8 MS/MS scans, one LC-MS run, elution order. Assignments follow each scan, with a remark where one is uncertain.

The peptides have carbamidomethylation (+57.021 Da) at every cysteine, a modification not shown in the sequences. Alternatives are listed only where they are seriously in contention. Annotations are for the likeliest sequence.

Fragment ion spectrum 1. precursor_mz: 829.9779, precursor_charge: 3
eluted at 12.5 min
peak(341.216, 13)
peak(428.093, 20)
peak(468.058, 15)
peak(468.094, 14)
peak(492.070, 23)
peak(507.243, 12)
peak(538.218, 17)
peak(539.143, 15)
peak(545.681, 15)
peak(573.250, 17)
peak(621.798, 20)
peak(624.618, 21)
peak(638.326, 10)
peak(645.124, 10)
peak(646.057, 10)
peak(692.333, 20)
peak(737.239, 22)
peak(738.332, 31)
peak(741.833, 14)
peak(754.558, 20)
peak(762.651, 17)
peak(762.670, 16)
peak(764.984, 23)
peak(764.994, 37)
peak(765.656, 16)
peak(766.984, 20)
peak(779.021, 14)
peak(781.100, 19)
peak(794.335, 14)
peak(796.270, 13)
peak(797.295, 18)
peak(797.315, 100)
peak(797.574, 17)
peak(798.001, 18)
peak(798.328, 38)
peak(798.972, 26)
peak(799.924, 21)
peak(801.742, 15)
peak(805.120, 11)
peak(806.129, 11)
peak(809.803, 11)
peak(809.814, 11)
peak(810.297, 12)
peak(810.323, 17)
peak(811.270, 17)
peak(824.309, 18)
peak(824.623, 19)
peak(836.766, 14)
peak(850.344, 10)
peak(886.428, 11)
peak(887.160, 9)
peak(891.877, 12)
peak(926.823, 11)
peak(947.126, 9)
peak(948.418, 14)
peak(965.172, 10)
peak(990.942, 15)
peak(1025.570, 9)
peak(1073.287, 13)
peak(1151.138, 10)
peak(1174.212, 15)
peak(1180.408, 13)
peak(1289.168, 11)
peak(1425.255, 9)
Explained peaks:
507.243 → y5+
886.428 → y8+
794.335 → b6+
737.239 → b11++
801.742 → b12++
926.823 → b14++
797.315 → prec-H3PO4+++
824.309 → prec-NH3+++
Matches:
1. RQRGS[Phospho]ETDT[Phospho]DS[Phospho]EIHESASDK, doubtful
2. RQRGS[Phospho]ET[Phospho]DTDS[Phospho]EIHESASDK, doubtful
3. RQRGS[Phospho]ET[Phospho]DT[Phospho]DSEIHESASDK, doubtful
The doubt is over which residue is modified.

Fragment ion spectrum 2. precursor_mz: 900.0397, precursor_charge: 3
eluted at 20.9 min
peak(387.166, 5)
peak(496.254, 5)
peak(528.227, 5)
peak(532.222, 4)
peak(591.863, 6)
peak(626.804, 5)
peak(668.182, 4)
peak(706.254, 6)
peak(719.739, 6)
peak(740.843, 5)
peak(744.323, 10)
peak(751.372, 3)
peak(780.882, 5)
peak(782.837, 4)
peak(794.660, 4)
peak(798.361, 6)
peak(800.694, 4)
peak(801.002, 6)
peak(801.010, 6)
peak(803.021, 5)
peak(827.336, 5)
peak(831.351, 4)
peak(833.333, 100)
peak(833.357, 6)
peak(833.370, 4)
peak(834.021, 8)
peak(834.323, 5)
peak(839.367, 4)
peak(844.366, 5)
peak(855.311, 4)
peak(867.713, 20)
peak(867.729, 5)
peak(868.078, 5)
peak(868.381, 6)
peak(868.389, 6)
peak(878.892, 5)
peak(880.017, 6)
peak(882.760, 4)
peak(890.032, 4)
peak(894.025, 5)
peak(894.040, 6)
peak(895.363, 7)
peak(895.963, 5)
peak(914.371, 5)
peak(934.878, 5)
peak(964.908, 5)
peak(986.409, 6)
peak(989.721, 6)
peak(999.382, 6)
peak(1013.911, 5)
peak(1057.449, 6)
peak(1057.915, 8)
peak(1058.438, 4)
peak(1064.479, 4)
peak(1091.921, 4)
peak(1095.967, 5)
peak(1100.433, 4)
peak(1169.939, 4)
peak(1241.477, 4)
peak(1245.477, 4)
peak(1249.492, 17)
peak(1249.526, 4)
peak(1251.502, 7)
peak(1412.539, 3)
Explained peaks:
744.323 → y8+
831.351 → y9+
528.227 → y11++
1100.433 → y22++
1249.492 → y25++
833.333 → y25+++
1091.921 → y22-NH3++
894.040 → prec-H2O+++
Matches:
1. SIPNSSSGPYGSQDS[Phospho]VHSSPEDGGGGR, doubtful
2. SIPNSSSGPY[Phospho]GSQDSVHSSPEDGGGGR, doubtful
3. SIPNSSS[Phospho]GPYGSQDSVHSSPEDGGGGR, doubtful
4. SIPNSS[Phospho]SGPYGSQDSVHSSPEDGGGGR, doubtful
The doubt is over which residue is modified.

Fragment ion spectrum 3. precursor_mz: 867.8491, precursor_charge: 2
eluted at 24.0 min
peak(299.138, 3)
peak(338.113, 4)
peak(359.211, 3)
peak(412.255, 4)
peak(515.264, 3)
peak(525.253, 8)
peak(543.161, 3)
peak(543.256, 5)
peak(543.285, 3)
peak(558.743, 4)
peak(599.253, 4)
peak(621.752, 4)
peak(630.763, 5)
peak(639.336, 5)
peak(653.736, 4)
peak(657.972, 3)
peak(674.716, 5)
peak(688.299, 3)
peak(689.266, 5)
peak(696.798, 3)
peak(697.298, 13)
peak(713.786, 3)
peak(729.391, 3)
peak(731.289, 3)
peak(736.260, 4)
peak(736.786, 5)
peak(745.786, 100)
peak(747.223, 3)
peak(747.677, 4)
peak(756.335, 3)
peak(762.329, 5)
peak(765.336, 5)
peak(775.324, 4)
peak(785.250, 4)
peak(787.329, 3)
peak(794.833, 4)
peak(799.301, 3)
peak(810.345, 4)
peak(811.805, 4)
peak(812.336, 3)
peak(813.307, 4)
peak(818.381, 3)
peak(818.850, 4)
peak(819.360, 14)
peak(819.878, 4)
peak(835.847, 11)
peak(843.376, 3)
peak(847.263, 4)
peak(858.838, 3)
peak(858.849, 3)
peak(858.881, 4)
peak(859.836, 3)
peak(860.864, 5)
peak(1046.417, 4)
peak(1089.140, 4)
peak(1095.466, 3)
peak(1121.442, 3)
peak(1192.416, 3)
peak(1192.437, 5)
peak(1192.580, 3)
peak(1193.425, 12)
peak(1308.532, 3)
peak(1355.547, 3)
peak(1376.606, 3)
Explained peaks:
359.211 → y3+
689.266 → y5+
1192.437 → y10+
653.736 → y11++
745.786 → y13++
543.256 → b5+
1046.417 → b10+
696.798 → y13-H3PO4++
713.786 → y13-CH4SO++
736.786 → y13-H2O++
762.329 → y14-H3PO4++
525.253 → b5-H2O+
515.264 → a5+
818.850 → prec-H3PO4++
835.847 → prec-CH4SO++
858.838 → prec-H2O++
Matches:
1. LMPSNPDSGM[Oxidation]YS[Phospho]PSR, doubtful

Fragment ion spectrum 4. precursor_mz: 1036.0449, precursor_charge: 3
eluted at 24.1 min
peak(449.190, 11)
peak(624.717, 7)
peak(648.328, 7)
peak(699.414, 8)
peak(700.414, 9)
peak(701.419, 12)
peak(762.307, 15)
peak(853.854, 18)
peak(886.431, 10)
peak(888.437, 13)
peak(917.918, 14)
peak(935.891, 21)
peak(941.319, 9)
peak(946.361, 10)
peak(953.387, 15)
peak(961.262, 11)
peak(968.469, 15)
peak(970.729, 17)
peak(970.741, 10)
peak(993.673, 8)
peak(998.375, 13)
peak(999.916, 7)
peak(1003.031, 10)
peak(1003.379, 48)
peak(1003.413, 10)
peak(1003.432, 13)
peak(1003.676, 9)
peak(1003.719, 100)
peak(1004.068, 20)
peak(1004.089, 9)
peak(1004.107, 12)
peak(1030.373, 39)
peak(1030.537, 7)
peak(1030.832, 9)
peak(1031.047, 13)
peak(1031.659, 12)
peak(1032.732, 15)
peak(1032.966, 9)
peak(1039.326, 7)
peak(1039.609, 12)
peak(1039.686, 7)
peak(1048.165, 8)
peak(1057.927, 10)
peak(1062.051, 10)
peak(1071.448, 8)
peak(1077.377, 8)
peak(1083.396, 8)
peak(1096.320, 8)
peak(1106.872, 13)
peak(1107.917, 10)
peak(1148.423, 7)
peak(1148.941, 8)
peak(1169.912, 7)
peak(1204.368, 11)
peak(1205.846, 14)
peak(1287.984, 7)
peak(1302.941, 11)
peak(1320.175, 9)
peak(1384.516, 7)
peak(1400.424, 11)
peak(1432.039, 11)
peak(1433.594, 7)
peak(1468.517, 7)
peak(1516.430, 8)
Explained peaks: no assignments
Matches: no reliable match

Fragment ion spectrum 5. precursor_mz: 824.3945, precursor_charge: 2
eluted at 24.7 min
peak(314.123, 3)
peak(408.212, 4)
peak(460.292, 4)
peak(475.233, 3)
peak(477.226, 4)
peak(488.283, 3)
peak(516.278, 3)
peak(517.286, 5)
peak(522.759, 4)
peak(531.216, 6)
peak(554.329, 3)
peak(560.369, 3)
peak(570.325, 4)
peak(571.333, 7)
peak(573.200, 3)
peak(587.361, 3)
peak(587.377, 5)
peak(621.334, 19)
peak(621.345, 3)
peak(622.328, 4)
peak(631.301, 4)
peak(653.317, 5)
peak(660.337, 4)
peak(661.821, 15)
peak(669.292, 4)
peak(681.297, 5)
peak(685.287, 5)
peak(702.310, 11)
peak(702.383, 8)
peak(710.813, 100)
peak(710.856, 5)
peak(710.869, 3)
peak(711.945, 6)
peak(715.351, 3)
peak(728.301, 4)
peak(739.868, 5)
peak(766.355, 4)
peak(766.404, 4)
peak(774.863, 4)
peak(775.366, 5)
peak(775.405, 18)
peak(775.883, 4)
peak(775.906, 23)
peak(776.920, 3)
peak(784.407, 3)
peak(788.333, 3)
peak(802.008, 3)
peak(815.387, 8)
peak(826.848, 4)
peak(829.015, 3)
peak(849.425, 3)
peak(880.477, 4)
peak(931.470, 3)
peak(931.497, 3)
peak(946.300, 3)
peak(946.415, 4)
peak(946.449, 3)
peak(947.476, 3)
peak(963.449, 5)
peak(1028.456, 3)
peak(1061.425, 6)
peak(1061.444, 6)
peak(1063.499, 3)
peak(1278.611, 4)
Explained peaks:
621.334 → y5+
788.333 → y6+
946.415 → y8+
1061.425 → y9+
531.216 → y9++
710.813 → y12++
774.863 → y13++
488.283 → b4+
587.361 → b5+
702.383 → b6+
963.449 → y9-H3PO4+
661.821 → y12-H3PO4++
702.310 → y12-NH3++
766.355 → y13-NH3++
570.325 → b5-NH3+
460.292 → a4+
775.405 → prec-H3PO4++
815.387 → prec-H2O++
775.366 → y13++ iso1
775.906 → prec-H3PO4++ iso1
Matches:
1. VKPYVN[Deamidated]GTS[Phospho]PVYSR, tentative

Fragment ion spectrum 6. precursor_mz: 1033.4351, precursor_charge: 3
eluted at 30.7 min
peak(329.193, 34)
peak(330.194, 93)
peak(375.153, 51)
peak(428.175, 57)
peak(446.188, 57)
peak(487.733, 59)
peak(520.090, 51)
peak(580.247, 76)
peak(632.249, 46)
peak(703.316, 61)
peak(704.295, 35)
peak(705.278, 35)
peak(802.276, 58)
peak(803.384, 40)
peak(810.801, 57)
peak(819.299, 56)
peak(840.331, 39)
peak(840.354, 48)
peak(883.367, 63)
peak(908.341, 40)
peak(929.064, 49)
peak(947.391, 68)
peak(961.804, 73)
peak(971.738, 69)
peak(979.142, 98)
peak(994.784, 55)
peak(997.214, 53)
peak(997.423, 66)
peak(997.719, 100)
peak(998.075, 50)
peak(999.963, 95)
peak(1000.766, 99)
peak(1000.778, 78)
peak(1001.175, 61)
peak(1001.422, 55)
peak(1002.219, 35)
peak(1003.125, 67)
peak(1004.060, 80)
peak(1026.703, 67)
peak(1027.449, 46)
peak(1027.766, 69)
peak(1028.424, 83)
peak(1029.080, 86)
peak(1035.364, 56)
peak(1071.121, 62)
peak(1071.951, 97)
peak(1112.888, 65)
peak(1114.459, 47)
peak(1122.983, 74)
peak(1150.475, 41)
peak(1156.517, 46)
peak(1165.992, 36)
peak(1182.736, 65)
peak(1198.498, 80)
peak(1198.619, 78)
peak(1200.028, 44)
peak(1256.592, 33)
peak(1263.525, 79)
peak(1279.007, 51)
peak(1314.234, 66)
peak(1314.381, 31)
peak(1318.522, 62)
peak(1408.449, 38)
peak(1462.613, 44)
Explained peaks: no assignments
Matches: not identified

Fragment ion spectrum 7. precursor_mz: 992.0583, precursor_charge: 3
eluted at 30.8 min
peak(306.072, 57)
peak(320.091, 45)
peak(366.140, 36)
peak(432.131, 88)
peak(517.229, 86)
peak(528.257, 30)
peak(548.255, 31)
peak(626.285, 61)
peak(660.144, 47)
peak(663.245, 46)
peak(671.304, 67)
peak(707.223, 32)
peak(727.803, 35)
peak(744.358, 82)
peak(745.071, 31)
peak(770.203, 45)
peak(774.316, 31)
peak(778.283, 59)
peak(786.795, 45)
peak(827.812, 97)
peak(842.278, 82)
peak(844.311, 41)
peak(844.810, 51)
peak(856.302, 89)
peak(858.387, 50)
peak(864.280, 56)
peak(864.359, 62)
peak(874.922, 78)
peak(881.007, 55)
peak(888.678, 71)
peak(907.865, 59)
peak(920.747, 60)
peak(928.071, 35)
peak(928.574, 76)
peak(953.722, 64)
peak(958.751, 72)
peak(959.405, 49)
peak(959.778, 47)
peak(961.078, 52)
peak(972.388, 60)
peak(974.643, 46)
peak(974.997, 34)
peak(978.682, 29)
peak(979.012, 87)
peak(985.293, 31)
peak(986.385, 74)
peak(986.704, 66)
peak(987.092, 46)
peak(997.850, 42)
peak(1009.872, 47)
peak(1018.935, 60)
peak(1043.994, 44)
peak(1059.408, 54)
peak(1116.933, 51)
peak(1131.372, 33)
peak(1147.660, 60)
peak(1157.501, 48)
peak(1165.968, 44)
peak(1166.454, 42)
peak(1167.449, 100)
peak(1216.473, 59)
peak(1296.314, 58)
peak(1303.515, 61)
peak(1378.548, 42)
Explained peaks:
786.795 → y13++
844.311 → y14++
1165.968 → y20++
432.131 → b4+
858.387 → b8+
778.283 → y13-NH3++
626.285 → b6-H2O+
959.405 → prec-H3PO4+++
986.385 → prec-NH3+++
844.810 → y14++ iso1
Matches:
1. SDDNLVVDVSNEDPSS[Phospho]PRGS[Phospho]PAHS[Phospho]PR, doubtful
2. SDDNLVVDVSNEDPS[Phospho]S[Phospho]PRGSPAHS[Phospho]PR, doubtful
3. SDDNLVVDVSNEDPS[Phospho]SPRGS[Phospho]PAHS[Phospho]PR, doubtful
The doubt is over which residue is modified.

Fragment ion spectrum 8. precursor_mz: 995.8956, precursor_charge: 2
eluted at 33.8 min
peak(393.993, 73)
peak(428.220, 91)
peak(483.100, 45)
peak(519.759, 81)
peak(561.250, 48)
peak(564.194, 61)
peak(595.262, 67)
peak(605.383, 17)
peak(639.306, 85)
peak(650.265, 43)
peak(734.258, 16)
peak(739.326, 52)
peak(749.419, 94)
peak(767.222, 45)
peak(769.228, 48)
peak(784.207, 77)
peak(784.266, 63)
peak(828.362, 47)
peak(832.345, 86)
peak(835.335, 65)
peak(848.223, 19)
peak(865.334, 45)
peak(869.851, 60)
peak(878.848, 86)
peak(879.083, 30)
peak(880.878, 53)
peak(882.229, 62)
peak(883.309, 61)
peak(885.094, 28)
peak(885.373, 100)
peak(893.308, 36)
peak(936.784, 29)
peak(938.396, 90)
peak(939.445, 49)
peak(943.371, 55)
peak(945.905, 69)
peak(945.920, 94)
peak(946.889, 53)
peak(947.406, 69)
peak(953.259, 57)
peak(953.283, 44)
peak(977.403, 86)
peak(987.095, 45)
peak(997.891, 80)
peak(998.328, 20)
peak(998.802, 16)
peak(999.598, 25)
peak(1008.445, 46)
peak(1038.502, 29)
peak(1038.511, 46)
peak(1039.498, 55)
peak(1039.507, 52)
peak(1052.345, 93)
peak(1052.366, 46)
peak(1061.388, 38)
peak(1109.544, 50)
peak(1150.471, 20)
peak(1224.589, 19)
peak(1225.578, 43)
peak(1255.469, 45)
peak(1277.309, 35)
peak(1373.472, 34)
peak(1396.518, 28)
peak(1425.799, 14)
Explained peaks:
767.222 → y6+
882.229 → y7+
953.283 → y8+
1052.345 → y9+
1396.518 → y13+
595.262 → b5+
739.326 → b7+
939.445 → b9+
1038.502 → b10+
519.759 → b10++
1109.544 → b11+
1224.589 → b12+
835.335 → b15++
878.848 → b16++
943.371 → b17++
869.851 → b16-H2O++
946.889 → prec-H3PO4++
Matches:
1. HPCSLGSSLVADY[Phospho]SDSES, leaning
2. HPCSLGSSLVADYS[Phospho]DSES, doubtful
The doubt is over which residue is modified.

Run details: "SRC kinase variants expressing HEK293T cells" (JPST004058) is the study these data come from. The sample derives from Homo sapiens. Sample details: strain: HEK293T; material: cell lysate; extract: TiO2 phosphopeptide enrichment. The sample was digested using trypsin.